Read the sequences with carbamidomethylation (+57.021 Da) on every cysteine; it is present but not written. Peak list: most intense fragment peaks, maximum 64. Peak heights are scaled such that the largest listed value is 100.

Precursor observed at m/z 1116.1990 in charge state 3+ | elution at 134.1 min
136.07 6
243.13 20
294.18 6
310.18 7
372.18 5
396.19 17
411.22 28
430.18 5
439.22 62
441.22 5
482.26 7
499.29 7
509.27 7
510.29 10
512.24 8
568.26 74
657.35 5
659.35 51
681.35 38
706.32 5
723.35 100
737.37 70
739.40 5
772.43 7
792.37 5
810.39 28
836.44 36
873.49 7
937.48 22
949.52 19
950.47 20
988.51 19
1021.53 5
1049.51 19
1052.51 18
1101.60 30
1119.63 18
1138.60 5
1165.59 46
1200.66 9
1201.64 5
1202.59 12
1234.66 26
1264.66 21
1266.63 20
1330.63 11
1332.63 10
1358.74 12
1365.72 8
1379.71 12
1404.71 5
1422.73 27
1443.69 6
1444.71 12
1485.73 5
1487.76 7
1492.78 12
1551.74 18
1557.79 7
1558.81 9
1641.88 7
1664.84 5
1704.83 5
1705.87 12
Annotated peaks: 136.07 -> imm(Y), 737.37 -> y7, 836.44 -> y8, 949.52 -> y9, 1119.63 -> y11, 1234.66 -> y12
Hits:
- W[Trp->Kynurenin]IDSSEVTDENAAEYLADVDGILVPGGFGFR, probability 30%

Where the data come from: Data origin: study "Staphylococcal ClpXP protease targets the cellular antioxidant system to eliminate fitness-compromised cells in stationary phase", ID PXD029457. The sample was taken from Staphylococcus aureus. Protein cleavage by trypsin. The instrument was Orbitrap Fusion Lumos.